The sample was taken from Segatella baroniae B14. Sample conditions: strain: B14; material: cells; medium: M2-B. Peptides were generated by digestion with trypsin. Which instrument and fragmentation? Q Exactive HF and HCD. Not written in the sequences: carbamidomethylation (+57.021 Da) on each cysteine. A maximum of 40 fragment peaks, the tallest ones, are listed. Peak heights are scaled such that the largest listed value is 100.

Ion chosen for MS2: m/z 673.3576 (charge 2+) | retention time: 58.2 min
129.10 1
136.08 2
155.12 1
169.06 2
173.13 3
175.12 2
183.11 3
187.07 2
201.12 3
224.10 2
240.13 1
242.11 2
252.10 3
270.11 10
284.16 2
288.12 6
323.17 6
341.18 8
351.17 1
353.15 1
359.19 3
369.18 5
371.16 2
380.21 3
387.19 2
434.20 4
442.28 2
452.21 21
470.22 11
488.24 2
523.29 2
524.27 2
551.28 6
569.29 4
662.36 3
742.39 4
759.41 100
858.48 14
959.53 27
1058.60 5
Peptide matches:
1. EGTVTVPGYGPIR - near certain
Mods: none
Monoisotopic mass: 1344.7038 Da
Backbone bonds with an ion: 7 of 12
Precursor neutral mass: 1344.701 Da
Ion assignments: 136.08 = immonium Y | 169.06 = b2-H2O+ | 173.13 = int TV-CO | 175.12 = y1+ | 183.11 = int TV-H2O | 187.07 = b2+ | 201.12 = int TV | 270.11 = b3-H2O+ | 288.12 = b3+ | 323.17 = y6-NH3++ | 359.19 = a4+ | 369.18 = b4-H2O+ | 380.21 = y7++ | 387.19 = b4+ | 470.22 = b5-H2O+ | 488.24 = b5+ | 569.29 = b6-H2O+ | 662.36 = y6+ | 742.39 = y7-NH3+ | 759.41 = y7+ | 858.48 = y8+ | 959.53 = y9+ | 1058.60 = y10+